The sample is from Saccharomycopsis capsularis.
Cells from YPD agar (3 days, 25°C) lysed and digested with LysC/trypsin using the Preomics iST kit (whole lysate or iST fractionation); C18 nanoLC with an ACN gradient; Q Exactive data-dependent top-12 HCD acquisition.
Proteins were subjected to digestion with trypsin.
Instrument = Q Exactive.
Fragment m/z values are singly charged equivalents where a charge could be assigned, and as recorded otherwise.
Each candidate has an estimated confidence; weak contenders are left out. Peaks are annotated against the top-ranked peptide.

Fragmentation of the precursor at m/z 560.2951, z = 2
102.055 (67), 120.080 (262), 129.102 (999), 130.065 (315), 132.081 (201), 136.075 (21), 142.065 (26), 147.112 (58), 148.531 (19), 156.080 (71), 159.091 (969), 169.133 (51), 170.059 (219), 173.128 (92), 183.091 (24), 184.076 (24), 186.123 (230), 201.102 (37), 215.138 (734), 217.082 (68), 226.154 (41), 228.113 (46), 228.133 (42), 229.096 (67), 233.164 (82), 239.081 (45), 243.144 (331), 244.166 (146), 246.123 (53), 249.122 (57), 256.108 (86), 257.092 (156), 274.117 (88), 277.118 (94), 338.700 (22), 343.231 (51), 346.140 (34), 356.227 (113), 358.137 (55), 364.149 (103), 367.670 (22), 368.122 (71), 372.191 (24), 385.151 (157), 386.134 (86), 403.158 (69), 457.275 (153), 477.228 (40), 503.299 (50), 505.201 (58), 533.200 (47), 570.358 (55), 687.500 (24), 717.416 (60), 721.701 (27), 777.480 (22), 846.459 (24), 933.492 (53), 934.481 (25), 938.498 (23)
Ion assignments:
- 215.138: y2 +PV
- 343.231: y3 +K
- 457.275: y5 +GG
- 570.358: y6 +I
- 717.416: y7 +F
- 846.459: y8 +E
- 933.492: y9 +S
- 274.117: b2 +WS
- 403.158: b3 +E
- 256.108: b2-18
- 385.151: b3-18
- 246.123: a2
- 228.133: int. IGG
- 243.144: int. GGK
- 356.227: int. IGGK
- 364.149: int. SEF
- 477.228: int. SEFI
- 102.055: E immonium
- 120.080: F immonium
- 159.091: W immonium
Rank 1: WSEFIGGKPV, probability 0.99
Mods: none
Formula: C54H78N12O14
Monoisotopic mass: 1118.5760 Da
Error: -0.4 ppm
Intensity explained: 48%
Cleavages seen: 7 of 9
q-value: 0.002
Neutral mass: 1118.576 Da
Residues whose order the peaks leave open: P9-V10